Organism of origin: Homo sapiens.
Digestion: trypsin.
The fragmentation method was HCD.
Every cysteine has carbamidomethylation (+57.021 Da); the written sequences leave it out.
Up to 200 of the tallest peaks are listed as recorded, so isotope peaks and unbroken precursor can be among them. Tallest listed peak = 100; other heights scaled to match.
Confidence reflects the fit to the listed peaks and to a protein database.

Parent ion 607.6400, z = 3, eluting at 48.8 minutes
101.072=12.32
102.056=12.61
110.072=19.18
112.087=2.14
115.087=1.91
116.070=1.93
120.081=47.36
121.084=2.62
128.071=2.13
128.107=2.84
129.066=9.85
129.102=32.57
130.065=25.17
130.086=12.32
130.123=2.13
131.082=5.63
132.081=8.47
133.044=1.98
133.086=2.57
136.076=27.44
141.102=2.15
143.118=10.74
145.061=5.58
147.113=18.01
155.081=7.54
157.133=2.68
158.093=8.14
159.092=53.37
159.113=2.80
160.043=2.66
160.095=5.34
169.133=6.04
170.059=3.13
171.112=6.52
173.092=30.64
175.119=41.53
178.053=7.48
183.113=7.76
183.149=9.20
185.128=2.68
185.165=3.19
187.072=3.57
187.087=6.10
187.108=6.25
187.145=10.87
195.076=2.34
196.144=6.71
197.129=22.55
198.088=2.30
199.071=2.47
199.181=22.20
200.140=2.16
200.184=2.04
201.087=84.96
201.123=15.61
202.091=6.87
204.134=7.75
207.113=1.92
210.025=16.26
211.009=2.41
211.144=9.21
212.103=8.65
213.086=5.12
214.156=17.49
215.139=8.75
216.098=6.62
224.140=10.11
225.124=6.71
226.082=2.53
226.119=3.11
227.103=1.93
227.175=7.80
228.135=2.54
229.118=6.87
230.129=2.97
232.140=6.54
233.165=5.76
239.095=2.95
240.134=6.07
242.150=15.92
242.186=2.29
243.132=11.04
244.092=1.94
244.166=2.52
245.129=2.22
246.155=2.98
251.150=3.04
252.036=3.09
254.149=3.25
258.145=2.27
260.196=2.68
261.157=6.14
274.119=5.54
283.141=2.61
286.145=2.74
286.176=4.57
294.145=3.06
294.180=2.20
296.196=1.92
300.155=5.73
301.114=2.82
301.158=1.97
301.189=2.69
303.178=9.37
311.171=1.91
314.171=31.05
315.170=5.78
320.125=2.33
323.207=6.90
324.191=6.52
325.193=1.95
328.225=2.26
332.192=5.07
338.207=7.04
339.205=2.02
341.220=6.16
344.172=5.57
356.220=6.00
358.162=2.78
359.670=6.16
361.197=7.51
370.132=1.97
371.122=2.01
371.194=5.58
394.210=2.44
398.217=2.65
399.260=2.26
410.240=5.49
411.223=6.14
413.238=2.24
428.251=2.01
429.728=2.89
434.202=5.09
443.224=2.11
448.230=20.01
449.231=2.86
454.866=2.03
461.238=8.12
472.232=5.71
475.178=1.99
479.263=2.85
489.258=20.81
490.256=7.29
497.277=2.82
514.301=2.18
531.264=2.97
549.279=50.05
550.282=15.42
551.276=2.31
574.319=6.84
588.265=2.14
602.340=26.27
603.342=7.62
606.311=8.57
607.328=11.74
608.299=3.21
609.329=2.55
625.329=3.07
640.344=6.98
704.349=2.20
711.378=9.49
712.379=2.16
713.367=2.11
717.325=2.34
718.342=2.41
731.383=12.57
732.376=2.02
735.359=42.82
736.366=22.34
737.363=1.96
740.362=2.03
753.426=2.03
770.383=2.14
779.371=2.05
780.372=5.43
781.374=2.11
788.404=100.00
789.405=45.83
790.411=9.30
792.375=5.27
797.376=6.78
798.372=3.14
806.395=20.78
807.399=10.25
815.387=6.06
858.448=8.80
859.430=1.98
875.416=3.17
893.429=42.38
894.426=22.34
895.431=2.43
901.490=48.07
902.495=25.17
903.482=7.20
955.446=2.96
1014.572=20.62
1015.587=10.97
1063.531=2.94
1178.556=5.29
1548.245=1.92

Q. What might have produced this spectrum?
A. {"QIVSSQN[Deamidated]GLSAWTSWR": "85%"}

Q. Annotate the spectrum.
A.
- a1, 101.072
- immonium R-NH3, 112.087
- y1-NH3, 158.093
- immonium W, 159.092
- immonium W isotope, 160.095
- y1, 175.119
- a2, 214.156
- b2-H2O, 224.140
- b2-NH3, 225.124
- int GLS-H2O, 240.134
- b2, 242.150
- int GLS, 258.145
- int QN[Deamidated]G, 301.114
- b3-H2O, 323.207
- b3-NH3, 324.191
- b3-NH3 isotope, 325.193
- b3, 341.220
- y2-NH3, 344.172
- y5-NH3^2, 359.670
- y2, 361.197
- b4-H2O, 410.240
- b4-NH3, 411.223
- b4, 428.251
- y3, 448.230
- y3 isotope, 449.231
- b5-H2O, 497.277
- y4-H2O, 531.264
- y4, 549.279
- y4 isotope, 550.282
- b6-H2O, 625.329
- y5, 735.359
- y5 isotope, 736.366
- y5 2nd isotope, 737.363
- b7-H2O, 740.362
- b8-H2O, 797.376
- b8-H2O isotope, 798.372
- y6, 806.395
- y6 isotope, 807.399
- b8, 815.387
- y7-H2O, 875.416
- y7, 893.429
- y7 isotope, 894.426
- y7 2nd isotope, 895.431
- y9, 1063.531
- y10, 1178.556

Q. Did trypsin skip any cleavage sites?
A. Missed cleavages: none.

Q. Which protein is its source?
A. Sperm acrosome-associated protein 5 (SPACA5, Q96QH8), residues 117 to 132.

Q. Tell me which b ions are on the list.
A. b2, b3, b4 and b8.